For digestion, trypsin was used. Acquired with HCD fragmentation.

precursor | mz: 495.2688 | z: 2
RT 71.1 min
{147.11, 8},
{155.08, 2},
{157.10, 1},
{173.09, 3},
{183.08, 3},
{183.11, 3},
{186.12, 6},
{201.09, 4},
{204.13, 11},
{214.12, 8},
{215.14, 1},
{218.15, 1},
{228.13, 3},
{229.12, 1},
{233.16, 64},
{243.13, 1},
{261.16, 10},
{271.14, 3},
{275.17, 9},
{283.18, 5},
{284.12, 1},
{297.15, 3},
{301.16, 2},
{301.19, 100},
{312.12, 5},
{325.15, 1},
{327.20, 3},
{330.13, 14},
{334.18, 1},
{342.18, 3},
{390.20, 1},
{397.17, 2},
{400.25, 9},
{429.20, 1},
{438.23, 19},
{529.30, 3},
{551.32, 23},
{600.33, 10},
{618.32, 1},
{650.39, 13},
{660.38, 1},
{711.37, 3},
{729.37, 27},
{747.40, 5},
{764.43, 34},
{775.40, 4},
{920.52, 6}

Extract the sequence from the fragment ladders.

The precursor, m/z 495.2688 with charge state 2+, has neutral mass 988.523 Da.

In the y series, reading runs from the C-terminus and begins at water plus a proton (19.018):
y1 147.11: +128.09 = K
y2 204.13: +57.02 = G
y3 301.19: +97.06 = P
y4 400.25: +99.06 = V
y5 529.30: +129.05 = E
y6 600.33: +71.03 = A
y7 729.37: +129.04 = E
From the last y ion to the whole peptide (MH+): 260.16 = a gap that could be F + L/I

From a start of one proton (1.007), the b ions read from the N-terminal end:
b2 261.16: +260.15 = a gap that could be F + L/I
b3 390.20: +129.04 = E

Result: {260.15}EAEVPGK, incomplete where a mass is shown.

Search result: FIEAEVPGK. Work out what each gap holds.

260.15 = FI (calculated 260.152)
Total: 988.523 Da calculated, 988.523 Da from the precursor.

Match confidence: 0.99
Peak assignments: 147.11 is y1 | 155.08 is internal PG | 173.09 is internal EA-CO | 183.08 is internal EA-H2O | 186.12 is y2-H2O | 201.09 is internal EA | 204.13 is y2 | 215.14 is internal IE-CO | 229.12 is internal EV | 233.16 is a2 | 243.13 is internal IE | 261.16 is b2 | 283.18 is y3-H2O | 301.19 is y3 | 312.12 is internal EAE-H2O | 330.13 is internal EAE | 390.20 is b3 | 400.25 is y4 | 529.30 is y5 | 600.33 is y6 | 711.37 is y7-H2O | 729.37 is y7